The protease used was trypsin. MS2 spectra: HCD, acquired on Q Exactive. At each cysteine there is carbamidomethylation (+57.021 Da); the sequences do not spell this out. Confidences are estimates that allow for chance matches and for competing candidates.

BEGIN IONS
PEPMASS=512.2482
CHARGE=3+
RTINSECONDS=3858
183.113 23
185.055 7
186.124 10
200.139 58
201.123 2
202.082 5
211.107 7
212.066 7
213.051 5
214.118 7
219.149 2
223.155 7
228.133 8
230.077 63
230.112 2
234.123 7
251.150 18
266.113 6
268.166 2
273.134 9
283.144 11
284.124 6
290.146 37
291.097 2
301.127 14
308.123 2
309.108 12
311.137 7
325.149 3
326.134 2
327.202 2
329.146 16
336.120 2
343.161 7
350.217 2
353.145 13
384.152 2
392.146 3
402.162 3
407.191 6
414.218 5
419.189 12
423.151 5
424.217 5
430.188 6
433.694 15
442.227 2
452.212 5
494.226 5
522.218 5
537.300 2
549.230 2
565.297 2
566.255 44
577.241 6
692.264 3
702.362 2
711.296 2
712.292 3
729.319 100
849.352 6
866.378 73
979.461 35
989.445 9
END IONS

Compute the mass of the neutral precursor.
It comes to 1533.723 Da, via (m/z − 1.00728) × 3.

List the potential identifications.
NLDNVLHYFEDR (prob. 99%)

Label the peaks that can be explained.
internal NV-28: 186.124
a2: 200.139
internal DN-28: 202.082
b2-17: 211.107
internal NV: 214.118
internal LH-28: 223.155
b2: 228.133
internal DN: 230.077
internal LH: 251.150
internal HY-28: 273.134
internal YF-28: 283.144
y2: 290.146
internal HY: 301.127
internal YF: 311.137
b3-18: 325.149
b3-17: 326.134
internal NVL: 327.202
internal DNV: 329.146
b3: 343.161
internal VLH: 350.217
internal FED: 392.146
y3-17: 402.162
y3: 419.189
y6^2+: 433.694
internal LDNV: 442.227
y4-17: 549.230
y4: 566.255
internal HYFE: 577.241
y5-17: 712.292
y5: 729.319
y6-17: 849.352
y6: 866.378
y7: 979.461

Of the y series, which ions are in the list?
y2, y3, y4, y5, y6 and y7.

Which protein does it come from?
EF-hand domain-containing protein (LMXM_24_1560, E9AX01), residues 162 to 173.